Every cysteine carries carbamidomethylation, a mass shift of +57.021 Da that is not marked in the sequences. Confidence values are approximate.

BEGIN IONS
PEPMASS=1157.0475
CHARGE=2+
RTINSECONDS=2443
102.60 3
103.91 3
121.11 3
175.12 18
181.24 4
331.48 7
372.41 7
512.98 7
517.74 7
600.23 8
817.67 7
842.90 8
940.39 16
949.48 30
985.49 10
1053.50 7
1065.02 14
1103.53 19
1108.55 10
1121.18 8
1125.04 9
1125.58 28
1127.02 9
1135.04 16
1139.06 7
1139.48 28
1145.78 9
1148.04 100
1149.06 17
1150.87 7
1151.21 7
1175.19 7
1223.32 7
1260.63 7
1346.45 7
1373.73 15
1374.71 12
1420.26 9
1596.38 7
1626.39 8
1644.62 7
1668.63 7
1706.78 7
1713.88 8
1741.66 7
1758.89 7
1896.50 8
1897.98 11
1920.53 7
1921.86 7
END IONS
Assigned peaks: 175.12: y1, 1260.63: y10, 1373.73: y11, 1713.88: y14, 1897.98: y16, 949.48: y16++, 1065.02: y18++, 1108.55: y19++, 940.39: b9, 1148.04: prec-H2O++
First choice: PSCAPSPQDLSAQWKQLEDR
Match probability: 0.90
Elemental formula: C98H153N29O34S; Error: -2.2 ppm; Explained intensity: 39%; Cleavages seen: 7 of 19; Neutral mass: 2312.080 Da; Order not shown by the fragments: C3-A4, P5-S6, P7-D9, S11-D19

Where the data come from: The sample: run type: standard. Fragmentation method: HCD. The peptides are synthetic standards.